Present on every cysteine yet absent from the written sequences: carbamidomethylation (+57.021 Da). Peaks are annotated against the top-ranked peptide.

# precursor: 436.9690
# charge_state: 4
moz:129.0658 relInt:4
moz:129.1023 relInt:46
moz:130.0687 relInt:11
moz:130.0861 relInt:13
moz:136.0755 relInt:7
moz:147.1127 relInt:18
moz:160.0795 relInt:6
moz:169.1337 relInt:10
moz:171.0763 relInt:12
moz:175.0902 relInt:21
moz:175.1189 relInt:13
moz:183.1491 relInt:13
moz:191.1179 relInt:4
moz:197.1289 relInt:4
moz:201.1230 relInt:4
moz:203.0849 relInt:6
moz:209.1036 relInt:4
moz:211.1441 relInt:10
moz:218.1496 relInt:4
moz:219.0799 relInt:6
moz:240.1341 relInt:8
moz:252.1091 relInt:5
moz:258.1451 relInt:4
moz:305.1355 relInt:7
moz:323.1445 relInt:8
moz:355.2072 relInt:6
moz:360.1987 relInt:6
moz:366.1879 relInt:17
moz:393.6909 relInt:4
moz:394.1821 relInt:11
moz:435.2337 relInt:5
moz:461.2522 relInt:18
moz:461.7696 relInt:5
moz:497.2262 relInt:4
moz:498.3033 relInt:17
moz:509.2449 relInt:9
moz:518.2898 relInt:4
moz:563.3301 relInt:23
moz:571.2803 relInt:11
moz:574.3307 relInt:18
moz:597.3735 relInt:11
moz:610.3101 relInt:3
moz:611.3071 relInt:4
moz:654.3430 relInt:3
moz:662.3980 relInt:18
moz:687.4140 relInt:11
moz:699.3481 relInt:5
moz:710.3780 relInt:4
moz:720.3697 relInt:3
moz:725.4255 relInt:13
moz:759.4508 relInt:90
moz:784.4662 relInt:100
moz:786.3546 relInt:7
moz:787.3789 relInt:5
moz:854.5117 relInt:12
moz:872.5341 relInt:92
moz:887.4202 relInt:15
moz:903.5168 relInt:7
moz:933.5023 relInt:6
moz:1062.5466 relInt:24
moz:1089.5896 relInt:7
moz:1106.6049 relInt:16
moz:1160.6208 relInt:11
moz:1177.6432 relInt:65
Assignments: 147.1127 is y1 +K | 218.1496 is y2 +A | 355.2072 is y3 +H | 571.2803 is y5 +SE | 699.3481 is y6 +Q | 393.6909 is y7++ +S | 887.4202 is y8 +T | 129.1023 is y1-H2O | 130.0861 is y1-NH3 | 201.1230 is y2-NH3 | 240.1341 is b2-NH3 | 611.3071 is b5-NH3 | 710.3780 is b6-NH3
Candidate sequences:
1. QKLEEVMTSQSEHAK	0.90
Mods: none
Formula: C72H121N21O27S
Matched intensity: 15%
Backbone bonds with an ion: 7 of 14

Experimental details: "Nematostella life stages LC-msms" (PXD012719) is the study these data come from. Taxonomy: Nematostella vectensis. The peptides result from digestion with trypsin. Data acquired on Q Exactive. Where isotope peaks gave a fragment's charge, it was converted to its singly charged m/z.